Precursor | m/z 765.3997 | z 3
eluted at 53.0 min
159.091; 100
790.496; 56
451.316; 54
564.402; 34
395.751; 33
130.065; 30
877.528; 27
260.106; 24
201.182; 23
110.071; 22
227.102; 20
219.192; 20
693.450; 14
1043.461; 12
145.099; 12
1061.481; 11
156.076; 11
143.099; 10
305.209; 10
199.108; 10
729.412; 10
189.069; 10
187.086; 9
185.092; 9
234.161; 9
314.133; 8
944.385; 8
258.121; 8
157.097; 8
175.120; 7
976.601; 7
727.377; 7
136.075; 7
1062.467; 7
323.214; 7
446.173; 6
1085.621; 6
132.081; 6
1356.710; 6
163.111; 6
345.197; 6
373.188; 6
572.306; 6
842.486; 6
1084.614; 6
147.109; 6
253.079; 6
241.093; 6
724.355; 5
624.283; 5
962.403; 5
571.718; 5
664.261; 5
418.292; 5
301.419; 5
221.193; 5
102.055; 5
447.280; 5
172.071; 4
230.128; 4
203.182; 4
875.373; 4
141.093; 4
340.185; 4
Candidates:
#1 MGAIC[Carbamidomethyl]GLDGSVWAVSPELK[iTRAQ8plex]: 0.99
Modified residues: carbamidomethylation on C5 and an iTRAQ 8-plex tag on K19; Chemical formula: C94[13C]7H164N25[15N]O30S2; Calculated mass: 2293.1753 Da; Matched intensity: 61%; Bond coverage: 12 of 18; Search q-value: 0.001; Neutral mass: 2293.177 Da; Order not shown by the fragments: M1-G2, C5-G9, W12-A13
Annotation: imm E (102.06), internal-SP-CO (157.10), imm W (159.09), internal-SP (185.09), b2 (189.07), internal-PE-CO (199.11), internal-PE (227.10), internal-WA-CO (230.13), internal-WA (258.12), b3 (260.11), internal-SPE (314.13), internal-PEL (340.19), a4 (345.20), b4 (373.19), y4++ (395.75), internal-C[Carbamidomethyl]GLD (446.17), y1 (451.32), y2 (564.40), y3 (693.45), y4 (790.50), b9 (875.37), y5 (877.53), b10-H2O (944.39), b10 (962.40), y6 (976.60), b11-H2O (1043.46), b11 (1061.48)

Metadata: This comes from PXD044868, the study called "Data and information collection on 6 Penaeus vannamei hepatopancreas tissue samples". In terms of species, the sample is from Penaeus vannamei. Recorded for this sample: material: hepatopancreas; treatment: white spot syndrome virus infection; time: 12 h post infection. The protease here was trypsin. Acquisition was done on Q Exactive HF.